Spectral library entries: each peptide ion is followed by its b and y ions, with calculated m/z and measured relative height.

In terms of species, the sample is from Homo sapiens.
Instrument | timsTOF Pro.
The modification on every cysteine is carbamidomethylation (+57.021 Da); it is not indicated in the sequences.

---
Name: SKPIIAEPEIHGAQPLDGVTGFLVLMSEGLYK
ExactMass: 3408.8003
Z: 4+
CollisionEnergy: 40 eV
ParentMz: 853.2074
MZ: [609.324,696.356,736.399,827.397,940.481,1039.549,1056.060,1215.673]
intensity: [27,5,4,21,60,30,100,23]
ann: ["y5+","y6+","b14++","y7+","y8+","y9+","b21++","b11+"]

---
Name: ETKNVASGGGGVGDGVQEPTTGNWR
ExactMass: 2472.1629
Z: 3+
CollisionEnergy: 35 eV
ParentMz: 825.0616
MZ: [361.198,416.209,473.235,532.263,544.760,572.304,633.310,643.341,643.802,693.336,730.373,734.358,757.366,758.363,821.887,831.411,844.416,958.459,960.453,1088.512,1122.044,1286.597,1642.767]
intensity: [7,51,24,47,72,52,33,33,38,73,60,28,32,51,42,88,46,27,40,68,100,46,25]
ann: ["y2+","y7++","b4+","y4+","y9++","b5+","y5+","b6+","b15++","b16++","b7+","y6+","b17++","y14++","b18++","y7+","b9+","b11+","y8+","y9+","y23++","b15+","b18+"]

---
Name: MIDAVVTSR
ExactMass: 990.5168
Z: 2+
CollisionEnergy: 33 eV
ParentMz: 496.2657
MZ: [363.199,462.267,530.264,561.336,632.373,747.400,860.484]
intensity: [29,51,48,23,48,100,26]
ann: ["y3+","y4+","b5+","y5+","y6+","y7+","y8+"]